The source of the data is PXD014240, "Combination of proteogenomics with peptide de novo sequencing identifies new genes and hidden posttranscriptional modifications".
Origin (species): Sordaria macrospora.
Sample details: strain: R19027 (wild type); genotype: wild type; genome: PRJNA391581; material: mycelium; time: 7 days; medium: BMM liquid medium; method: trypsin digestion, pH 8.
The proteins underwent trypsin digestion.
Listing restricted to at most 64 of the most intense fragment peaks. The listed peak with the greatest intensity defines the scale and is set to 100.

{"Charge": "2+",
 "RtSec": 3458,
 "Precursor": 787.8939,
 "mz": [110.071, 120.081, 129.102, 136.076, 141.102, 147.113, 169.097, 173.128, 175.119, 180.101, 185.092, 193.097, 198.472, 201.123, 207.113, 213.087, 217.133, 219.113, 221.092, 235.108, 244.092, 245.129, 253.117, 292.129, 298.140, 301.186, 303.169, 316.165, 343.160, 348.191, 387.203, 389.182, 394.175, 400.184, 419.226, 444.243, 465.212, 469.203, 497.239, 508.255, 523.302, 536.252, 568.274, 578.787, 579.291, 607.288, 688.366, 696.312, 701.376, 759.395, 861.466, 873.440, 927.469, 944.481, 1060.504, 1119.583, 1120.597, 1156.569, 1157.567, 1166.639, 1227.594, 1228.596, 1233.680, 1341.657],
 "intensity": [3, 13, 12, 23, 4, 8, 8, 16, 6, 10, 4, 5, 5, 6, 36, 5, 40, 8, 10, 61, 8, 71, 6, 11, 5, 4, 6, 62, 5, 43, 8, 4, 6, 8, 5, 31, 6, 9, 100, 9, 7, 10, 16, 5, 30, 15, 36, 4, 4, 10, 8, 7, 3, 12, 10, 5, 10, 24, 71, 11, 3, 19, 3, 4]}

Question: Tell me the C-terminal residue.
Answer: Lysine, K.

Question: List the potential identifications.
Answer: SFIAPDANAPFPAEK
Match confidence: very strong
Also possible: -

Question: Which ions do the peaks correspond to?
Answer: internal APF (316.17); b2 (235.11); b3 (348.19); y6 (688.37); a2 (207.11); y4 (444.24); y11 (1156.57); b12 (1228.60); immonium F (120.08); y1-H2O (129.10); y9 (944.48); y7 (759.40); internal PDANA (469.20); y1 (147.11); y8 (873.44); b4 (419.23); y11++ (578.79); internal PAE (298.14); y9-NH3 (927.47); y12 (1227.59)

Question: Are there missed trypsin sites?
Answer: No missed sites.

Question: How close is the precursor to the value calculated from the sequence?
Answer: m/z calculated: 787.8961. Resulting error: -2.8 ppm.

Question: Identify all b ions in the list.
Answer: b2, b3, b4 and b12.